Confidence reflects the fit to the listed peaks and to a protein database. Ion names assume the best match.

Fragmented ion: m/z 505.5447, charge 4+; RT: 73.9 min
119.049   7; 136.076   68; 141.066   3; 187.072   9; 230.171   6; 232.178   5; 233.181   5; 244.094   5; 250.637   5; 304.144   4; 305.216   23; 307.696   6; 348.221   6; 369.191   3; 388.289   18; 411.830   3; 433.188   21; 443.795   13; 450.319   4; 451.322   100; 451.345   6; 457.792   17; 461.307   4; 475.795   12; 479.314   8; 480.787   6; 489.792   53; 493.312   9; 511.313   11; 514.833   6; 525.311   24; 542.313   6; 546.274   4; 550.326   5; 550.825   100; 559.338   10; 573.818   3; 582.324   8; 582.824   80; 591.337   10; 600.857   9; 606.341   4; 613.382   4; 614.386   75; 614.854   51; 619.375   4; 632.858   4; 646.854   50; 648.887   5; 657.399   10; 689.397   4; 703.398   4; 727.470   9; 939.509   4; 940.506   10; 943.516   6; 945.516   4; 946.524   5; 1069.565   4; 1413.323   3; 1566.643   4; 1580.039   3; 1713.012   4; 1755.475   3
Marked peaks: 136.076: imm. Y | 187.072: internal-AD | 244.094: internal-DQ | 304.144: b2 | 305.216: cleaved tag | 307.696: y2++ | 369.191: b3-CH4SO | 433.188: b3 | 451.322: y1 | 480.787: b5-H2O++ | 489.792: b5++ | 525.311: b6++ | 546.274: b4 | 573.818: b7-H2O++ | 582.824: b7++ | 614.386: y2 | 619.375: internal-K(+304.21)AD | 646.854: b8++ | 703.398: b9++ | 727.470: y3
Best candidate: RM(+15.99)ELK(+304.21)ADQLYK(+304.21)
Match confidence: very high
Competing matches: none
Modified residues: oxidation on M2, a TMTpro tag on K5 and a TMTpro tag on K11 | Theoretical neutral mass: 2018.1480 Da | Error: +0.8 ppm | Intensity explained: 56% | Bonds covered: 9 of 10 | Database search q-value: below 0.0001 | Observed mass: 2018.150 Da | Residues the ladder does not order: R1-M2

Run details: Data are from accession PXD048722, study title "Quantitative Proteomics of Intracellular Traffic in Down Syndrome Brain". Organism(s): Mus musculus. Experimental condition: strain: Ts65Dn x B6C3F1 offspring; material: cerebral cortex synaptic fraction; extract: Triton-insoluble synaptic fraction. Digestion: trypsin. Instrument = Orbitrap Fusion.